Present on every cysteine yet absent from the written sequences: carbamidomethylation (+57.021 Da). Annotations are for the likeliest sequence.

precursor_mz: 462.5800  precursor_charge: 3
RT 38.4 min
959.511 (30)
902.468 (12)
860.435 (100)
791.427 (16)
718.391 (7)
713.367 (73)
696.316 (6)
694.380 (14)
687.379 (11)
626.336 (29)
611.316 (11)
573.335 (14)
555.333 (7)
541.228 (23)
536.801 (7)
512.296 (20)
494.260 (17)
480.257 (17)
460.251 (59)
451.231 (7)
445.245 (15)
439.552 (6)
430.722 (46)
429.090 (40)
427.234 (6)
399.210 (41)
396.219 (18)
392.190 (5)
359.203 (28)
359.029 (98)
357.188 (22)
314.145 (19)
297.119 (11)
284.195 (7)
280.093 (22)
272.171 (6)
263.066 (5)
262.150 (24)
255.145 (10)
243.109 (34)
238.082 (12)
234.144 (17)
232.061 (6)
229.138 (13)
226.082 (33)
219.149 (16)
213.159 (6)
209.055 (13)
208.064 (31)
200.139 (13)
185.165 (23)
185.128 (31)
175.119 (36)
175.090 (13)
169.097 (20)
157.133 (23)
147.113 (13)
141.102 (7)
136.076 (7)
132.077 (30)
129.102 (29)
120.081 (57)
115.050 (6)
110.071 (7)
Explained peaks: 860.44: y7 | 713.37: y6 | 120.08: immonium F | 430.72: y7^2+ | 399.21: y3 | 175.12: y1 | 243.11: b2 | 226.08: b2-NH3 | 185.13: internal AL | 959.51: y8 | 626.34: y5 | 262.15: y2 | 185.17: internal LV-CO | 157.13: internal AL-CO | 357.19: y6^2+ | 512.30: y4 | 314.15: b3 | 480.26: y8^2+ | 297.12: b3-NH3 | 110.07: immonium H | 284.20: internal ALV | 536.80: y9^2+ | 213.16: internal LV | 427.23: b4
Leading candidate: NQALVFSNLHSR
Match probability: 99%
Modified residues: none
Monoisotopic mass: 1384.7211 Da
Protein: Probable ATP-dependent RNA helicase DDX20 (DDX20, Q9UHI6)
Stretches of unproven order: N1-Q2

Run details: The analysed material came from Homo sapiens. Fragmented by HCD.